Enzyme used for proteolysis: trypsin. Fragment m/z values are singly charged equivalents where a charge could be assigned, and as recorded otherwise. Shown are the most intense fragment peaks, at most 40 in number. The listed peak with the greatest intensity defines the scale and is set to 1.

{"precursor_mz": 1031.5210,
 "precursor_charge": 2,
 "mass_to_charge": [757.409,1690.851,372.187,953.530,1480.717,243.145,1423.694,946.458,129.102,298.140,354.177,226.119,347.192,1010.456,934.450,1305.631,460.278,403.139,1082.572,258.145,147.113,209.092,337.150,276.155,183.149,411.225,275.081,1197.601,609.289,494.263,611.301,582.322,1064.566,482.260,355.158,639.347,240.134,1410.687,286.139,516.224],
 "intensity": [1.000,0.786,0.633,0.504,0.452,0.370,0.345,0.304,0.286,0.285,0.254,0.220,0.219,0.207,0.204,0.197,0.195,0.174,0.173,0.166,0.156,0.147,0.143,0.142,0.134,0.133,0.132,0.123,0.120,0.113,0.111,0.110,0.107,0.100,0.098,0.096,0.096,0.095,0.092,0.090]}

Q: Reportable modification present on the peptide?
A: No, nothing to report.

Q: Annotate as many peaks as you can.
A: 129.102 y1-H2O, 147.113 y1, 226.119 b2-NH3, 243.145 b2, 258.145 y2-H2O, 276.155 y2, 298.140 internal PAE, 347.192 y3, 354.177 b3-H2O, 355.158 b3-NH3, 372.187 b3, 411.225 internal PAEL, 460.278 y4, 482.260 internal PAELA, 494.263 internal PLGPE, 582.322 b5, 609.289 internal PLGPED, 611.301 internal PAELAE, 639.347 b6, 757.409 y7, 953.530 y9, 1064.566 y10-H2O, 1082.572 y10, 1197.601 y11, 1305.631 b12, 1423.694 y13, 1480.717 y14, 1690.851 y16

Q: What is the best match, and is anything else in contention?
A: NKEPLGPEDEPVPAELAEK - 0.99

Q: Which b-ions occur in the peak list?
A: b2, b3, b5, b6 and b12.

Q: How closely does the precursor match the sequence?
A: Calculated m/z 1031.5206 implies an error of +0.4 ppm.

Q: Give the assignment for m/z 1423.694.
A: The signal at m/z 1423.694 corresponds to y13, namely the last 13 residues (PEDEPVPAELAEK), charge 1+.

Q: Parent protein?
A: serine--tRNA ligase (SFRICE_019475, A0A2H1WKB7, Spodoptera frugiperda), residues 70 to 88 (not unique: other genes encoding it, 1).